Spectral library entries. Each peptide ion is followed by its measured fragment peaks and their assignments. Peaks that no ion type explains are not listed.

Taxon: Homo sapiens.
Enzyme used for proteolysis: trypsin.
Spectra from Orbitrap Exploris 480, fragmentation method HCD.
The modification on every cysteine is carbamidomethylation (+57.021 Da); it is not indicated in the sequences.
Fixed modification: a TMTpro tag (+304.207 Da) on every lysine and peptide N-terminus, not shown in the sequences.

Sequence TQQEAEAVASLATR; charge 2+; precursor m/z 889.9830
(175.119, 100.0%) (y(1))
(259.140, 23.4%) (y(2)-17)
(305.214, 48.3%) (whole tag)
(347.203, 21.5%) (y(3))
(406.262, 72.4%) (b(1))
(534.321, 39.7%) (b(2))
(547.320, 23.2%) (y(5))
(618.356, 32.3%) (y(6))
(662.379, 36.2%) (b(3))
(788.462, 82.0%) (y(8))
(791.421, 49.9%) (b(4))
(862.458, 25.2%) (b(5))
(917.506, 24.7%) (y(9))
(988.542, 87.3%) (y(10))
(991.502, 35.7%) (b(6))
(1062.539, 48.7%) (b(7))
(1117.586, 37.2%) (y(11))
(1245.645, 31.9%) (y(12))
(1373.703, 35.7%) (y(13))
Certainty: 99%